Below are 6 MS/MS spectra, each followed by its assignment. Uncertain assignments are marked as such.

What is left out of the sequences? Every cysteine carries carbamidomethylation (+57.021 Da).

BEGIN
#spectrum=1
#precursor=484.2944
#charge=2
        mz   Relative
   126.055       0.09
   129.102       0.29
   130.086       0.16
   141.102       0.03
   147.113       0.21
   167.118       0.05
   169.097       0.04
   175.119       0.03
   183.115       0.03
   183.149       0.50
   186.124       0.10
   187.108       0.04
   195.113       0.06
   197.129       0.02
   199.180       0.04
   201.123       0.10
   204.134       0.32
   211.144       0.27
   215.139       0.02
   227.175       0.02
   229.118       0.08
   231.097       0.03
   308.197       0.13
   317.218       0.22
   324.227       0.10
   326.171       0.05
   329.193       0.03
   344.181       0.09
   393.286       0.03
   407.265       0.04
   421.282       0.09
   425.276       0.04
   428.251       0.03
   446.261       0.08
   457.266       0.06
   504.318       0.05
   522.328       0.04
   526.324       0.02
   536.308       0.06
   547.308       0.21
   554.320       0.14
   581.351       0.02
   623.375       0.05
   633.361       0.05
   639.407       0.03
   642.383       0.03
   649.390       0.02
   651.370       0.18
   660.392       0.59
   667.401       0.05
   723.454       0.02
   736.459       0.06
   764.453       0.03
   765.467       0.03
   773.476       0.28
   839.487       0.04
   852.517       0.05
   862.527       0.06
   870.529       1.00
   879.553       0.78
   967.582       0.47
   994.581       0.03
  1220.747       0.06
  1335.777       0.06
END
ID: PIIPCLVR
ID confidence: very low, 30%
Peaks accounted for:
y1	175.12
a2	183.15
b2	211.14
b3	324.23
a4	393.29
b4	421.28
y4	547.31
y7	870.53
parent	967.58

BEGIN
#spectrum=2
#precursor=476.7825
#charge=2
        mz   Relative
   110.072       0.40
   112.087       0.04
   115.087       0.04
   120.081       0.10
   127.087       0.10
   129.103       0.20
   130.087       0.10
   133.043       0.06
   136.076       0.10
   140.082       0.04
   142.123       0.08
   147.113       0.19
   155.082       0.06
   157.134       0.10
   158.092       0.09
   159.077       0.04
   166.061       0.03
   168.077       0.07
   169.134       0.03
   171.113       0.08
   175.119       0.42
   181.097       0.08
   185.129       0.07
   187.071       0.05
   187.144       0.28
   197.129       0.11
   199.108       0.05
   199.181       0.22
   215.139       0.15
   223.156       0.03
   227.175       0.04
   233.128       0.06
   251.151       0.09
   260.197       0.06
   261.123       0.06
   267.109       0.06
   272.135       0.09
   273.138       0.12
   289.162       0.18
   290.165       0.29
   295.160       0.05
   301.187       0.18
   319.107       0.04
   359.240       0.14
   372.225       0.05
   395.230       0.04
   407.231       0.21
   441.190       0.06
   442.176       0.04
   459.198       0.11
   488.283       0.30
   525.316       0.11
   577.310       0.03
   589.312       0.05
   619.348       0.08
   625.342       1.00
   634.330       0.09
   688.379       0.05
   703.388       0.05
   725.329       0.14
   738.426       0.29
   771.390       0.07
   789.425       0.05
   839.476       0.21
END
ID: ITLHEALR
ID confidence: low, 50%
Alternative assignments: ITLHEAIR [low, 50%]
The I/L forms fit the peaks equally well.
Peaks accounted for for the leading candidate:
Imm-H	110.07
Imm-R-17	112.09
internal-AL-28	157.13
y1-17	158.09
y1	175.12
internal-AL	185.13
a2	187.14
b2-18	197.13
b2	215.14
internal-LH-28	223.16
internal-LH	251.15
internal-HE	267.11
y3	359.24
y4	488.28
y5	625.34
y6	738.43
y7	839.48

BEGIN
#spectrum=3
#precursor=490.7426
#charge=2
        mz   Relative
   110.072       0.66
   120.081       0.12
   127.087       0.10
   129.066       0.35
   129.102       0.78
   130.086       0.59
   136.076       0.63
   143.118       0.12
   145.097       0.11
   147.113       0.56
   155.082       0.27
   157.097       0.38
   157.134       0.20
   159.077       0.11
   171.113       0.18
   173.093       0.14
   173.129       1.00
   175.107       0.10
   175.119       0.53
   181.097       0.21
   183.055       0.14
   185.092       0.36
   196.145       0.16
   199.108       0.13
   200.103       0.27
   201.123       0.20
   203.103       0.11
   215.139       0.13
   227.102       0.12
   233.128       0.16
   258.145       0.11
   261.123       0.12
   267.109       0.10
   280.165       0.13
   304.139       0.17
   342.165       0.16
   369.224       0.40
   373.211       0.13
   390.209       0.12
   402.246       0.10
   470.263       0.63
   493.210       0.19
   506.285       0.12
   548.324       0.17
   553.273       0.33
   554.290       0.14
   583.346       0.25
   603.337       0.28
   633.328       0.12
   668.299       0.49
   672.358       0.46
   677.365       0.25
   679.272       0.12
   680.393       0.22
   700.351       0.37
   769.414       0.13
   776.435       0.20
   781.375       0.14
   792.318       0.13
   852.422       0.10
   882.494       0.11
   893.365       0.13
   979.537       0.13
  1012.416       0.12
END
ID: GAALDYSQR
ID confidence: high, 90%
Mods: none
Molecular formula: C41H65N13O15
Bond coverage: 6 of 8
Source protein: WD and tetratricopeptide repeats protein 1 isoform X1 (LOC118276372, A0A9R0ECJ9)
Residues: 518-526
Order taken from the database: G1-A2, S7-Q8
Peaks accounted for:
b2	129.07
Imm-Y	136.08
y1	175.12
b3	200.10
y3	390.21
y4	553.27
y5	668.30
y7	852.42

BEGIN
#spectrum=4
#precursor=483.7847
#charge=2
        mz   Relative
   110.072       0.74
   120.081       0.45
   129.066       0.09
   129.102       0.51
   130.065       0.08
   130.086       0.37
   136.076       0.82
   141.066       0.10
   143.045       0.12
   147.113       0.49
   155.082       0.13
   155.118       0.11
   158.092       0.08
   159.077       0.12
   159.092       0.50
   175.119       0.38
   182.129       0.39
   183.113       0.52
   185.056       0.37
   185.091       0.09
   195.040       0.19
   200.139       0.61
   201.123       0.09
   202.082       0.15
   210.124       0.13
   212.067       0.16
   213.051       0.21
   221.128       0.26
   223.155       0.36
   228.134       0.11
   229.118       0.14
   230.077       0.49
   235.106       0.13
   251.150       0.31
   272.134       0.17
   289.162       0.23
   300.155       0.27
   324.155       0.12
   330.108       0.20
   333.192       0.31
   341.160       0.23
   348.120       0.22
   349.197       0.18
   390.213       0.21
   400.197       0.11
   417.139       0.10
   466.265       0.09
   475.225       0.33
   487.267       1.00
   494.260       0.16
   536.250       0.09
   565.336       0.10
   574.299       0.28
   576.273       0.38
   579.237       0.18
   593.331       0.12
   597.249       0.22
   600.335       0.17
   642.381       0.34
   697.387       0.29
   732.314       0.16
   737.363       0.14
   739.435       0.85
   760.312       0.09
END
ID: QVPPEGLVK
ID confidence: low, 55%
Peaks accounted for:
y1-18	129.10
y1-17	130.09
y1	147.11
a2	200.14
b2-18	210.12
b2	228.13
y6	642.38
y7	739.44

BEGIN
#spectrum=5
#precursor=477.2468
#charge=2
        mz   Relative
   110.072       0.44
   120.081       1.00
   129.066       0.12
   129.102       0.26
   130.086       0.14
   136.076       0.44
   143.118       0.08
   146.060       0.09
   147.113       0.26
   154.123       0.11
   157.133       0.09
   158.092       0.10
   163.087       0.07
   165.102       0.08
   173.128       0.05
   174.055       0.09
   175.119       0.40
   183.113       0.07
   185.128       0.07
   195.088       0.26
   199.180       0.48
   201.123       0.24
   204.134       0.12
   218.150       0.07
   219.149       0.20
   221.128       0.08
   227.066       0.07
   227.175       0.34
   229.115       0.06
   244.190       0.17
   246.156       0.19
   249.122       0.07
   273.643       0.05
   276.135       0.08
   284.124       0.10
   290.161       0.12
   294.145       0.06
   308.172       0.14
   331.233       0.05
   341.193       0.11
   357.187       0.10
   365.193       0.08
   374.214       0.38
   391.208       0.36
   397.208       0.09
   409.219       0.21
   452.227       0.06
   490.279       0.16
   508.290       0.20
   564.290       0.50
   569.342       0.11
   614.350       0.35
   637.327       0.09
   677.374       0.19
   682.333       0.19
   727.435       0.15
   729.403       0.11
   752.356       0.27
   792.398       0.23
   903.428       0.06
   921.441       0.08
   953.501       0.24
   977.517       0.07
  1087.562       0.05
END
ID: unidentified

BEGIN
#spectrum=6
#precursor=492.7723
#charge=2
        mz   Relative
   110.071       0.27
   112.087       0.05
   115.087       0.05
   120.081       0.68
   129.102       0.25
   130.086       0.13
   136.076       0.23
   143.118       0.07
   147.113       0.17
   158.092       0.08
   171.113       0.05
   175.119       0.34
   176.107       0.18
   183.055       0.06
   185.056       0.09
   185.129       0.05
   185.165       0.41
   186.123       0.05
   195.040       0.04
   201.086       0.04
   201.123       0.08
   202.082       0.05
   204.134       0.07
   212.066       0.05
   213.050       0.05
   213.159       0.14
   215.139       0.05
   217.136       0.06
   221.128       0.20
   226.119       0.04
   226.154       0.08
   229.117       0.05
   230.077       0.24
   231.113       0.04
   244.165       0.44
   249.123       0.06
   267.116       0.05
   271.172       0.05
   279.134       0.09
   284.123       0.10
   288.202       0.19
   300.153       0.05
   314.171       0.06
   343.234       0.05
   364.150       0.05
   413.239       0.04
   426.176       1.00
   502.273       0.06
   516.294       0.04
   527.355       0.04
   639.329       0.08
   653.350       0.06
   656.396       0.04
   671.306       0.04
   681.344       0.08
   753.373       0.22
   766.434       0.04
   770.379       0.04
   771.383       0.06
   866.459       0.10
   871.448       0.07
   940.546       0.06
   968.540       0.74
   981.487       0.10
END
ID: DNVEAIVPK
ID confidence: high, 90%
Mods: none
Molecular formula: C43H73N11O15
Bond coverage: 6 of 8
Order taken from the database: D1-N2, A5-I6
Peaks accounted for:
y1-18	129.10
y1-17	130.09
y1	147.11
a2	202.08
b2-18	212.07
b2-17	213.05
y2-18	226.15
b2	230.08
y2	244.17
y3	343.23
y5	527.36
y6	656.40

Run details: The study covers Spodoptera frugiperda and Trichoplusia ni. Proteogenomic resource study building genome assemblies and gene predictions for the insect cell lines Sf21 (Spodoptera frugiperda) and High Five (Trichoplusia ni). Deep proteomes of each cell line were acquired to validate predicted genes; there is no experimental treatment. Sample conditions: strain: Sf21; material: cells; extract: tryptic peptides, high pH reversed-phase prefractionated; method: MaxQuant Andromeda peak list, HCD FTMS. Proteins were digested with trypsin. Peaks come from MaxQuant's processed lists, in which most multiply charged fragments are given as 1+.